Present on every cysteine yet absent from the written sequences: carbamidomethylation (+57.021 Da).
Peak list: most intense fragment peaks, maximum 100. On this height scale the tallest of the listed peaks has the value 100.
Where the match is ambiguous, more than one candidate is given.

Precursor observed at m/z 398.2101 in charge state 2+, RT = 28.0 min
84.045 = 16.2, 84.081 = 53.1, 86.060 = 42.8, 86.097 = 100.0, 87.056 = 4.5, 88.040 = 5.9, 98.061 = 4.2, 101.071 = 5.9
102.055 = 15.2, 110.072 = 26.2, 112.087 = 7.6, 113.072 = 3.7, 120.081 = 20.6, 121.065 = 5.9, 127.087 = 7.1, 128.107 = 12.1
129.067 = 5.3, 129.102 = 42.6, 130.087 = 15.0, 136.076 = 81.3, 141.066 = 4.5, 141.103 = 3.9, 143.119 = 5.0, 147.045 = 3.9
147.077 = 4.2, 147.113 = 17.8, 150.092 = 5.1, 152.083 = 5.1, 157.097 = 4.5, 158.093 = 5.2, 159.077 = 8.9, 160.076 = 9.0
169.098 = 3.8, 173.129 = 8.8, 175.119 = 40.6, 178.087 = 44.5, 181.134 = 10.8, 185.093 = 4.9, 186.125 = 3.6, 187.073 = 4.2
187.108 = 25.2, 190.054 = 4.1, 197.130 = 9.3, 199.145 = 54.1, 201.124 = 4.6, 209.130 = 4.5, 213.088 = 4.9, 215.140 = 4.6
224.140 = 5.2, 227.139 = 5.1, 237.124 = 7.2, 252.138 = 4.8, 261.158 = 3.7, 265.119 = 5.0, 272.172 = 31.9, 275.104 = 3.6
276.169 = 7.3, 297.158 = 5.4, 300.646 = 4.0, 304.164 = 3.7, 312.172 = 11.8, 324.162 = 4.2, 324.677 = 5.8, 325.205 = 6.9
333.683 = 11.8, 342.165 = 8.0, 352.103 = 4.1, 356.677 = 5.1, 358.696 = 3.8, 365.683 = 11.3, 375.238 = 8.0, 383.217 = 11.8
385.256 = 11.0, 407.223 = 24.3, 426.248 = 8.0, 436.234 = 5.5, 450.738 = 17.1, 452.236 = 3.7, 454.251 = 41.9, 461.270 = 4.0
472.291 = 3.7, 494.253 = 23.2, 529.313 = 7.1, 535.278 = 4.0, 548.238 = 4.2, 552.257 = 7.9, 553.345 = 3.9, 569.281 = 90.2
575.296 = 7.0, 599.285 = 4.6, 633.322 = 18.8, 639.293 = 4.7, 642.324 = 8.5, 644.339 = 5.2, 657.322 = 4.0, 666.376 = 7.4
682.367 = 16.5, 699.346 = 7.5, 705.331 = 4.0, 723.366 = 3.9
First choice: [Acetyl]-ALDAAHR [80%]; anything else [20%]
Observed mass: 794.406 Da
Assigned peaks: {"86.060": "a1", "86.097": "immonium L/I", "88.040": "immonium D", "110.072": "immonium H", "112.087": "immonium R-NH3", "158.093": "y1-NH3", "175.119": "y1", "199.145": "a2", "209.130": "b2-H2O", "227.139": "b2", "324.162": "b3-H2O", "342.165": "b3", "383.217": "y3", "454.251": "y4", "552.257": "y5-NH3", "569.281": "y5", "682.367": "y6"}

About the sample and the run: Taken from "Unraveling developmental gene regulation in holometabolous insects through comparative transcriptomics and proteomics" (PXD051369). Material from Bombyx mori was analysed. Enzyme: trypsin. The instrument was Orbitrap Exploris 480, and the fragmentation method was HCD.